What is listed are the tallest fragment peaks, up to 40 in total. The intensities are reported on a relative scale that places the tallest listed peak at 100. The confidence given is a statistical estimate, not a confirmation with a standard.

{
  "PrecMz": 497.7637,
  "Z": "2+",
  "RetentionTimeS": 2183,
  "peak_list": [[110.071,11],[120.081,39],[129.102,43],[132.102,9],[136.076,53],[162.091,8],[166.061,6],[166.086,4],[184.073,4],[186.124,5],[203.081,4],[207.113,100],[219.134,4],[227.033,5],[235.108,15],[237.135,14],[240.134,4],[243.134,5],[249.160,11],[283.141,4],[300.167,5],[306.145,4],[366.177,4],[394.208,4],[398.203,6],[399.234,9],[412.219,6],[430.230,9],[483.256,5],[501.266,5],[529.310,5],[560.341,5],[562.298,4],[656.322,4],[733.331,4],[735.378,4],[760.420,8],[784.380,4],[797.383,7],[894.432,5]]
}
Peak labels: imm(F) at 120.081, y1 at 132.102, a2 at 207.113, b2 at 235.108, y2-NH3 at 243.134, b3 at 306.145, int(AEKT) at 430.230, y5 at 560.341, y7 at 760.420
First choice: SFAEKTAQL
Confidence: 99%
Mods: none; Chemical formula: C44H71N11O15; Calculated monoisotopic mass: 993.5131 Da; Protein: Plectin (PLEC, Q15149); Location: 1721-1729; Measured neutral mass: 993.513 Da; Residues whose order the peaks leave open: S1-F2, K5-Q8

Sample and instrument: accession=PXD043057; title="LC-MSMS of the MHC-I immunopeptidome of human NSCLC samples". Origin (species): Homo sapiens. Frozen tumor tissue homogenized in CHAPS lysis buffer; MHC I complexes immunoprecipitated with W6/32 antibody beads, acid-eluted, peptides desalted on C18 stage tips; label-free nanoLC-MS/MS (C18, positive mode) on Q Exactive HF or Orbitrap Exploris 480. Experimental condition: material: lung tumor tissue; clinical group: non-small cell lung carcinoma; extract: MHC class I immunoprecipitation (W6/32), eluted peptides. Protease: none.